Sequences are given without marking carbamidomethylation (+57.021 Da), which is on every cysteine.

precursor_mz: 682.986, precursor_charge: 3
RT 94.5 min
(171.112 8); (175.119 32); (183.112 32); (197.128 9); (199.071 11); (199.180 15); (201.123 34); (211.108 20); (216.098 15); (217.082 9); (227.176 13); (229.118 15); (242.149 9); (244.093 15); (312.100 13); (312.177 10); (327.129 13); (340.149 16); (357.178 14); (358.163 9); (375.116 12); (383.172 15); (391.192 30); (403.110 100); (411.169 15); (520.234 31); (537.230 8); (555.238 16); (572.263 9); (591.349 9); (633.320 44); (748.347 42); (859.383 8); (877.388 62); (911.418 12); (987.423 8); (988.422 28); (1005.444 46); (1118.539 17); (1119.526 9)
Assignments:
175.119 → y1
391.192 → y3
520.234 → y4
633.320 → y5
748.347 → y6
877.388 → y7
1005.444 → y8
1118.539 → y9
229.118 → b2
358.163 → b3
859.383 → y7-H2O
987.423 → y8-H2O
988.422 → y8-NH3
211.108 → b2-H2O
340.149 → b3-H2O
555.238 → b5-H2O
911.418 → b8-H2O
201.123 → a2
199.071 → int ES-H2O
216.098 → int SQ
217.082 → int ES
242.149 → int QL
244.093 → int NE
357.178 → int LNE
Candidates, best first:
- EVESQLNELQEDLESER: firm
Elemental formula: C83H135N23O37; Intensity explained: 65%; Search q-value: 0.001

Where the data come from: Descriptive proteome of circulating hemocytes from the Lake Baikal endemic amphipod Eulimnogammarus verrucosus, to catalogue hemocyte proteins including immune-related ones. Two protein extracts were prepared, one with and one without SDS to improve membrane protein recovery, each measured in three technical replicates. The digesting enzyme was trypsin. Mass spectrometer used: Q Exactive.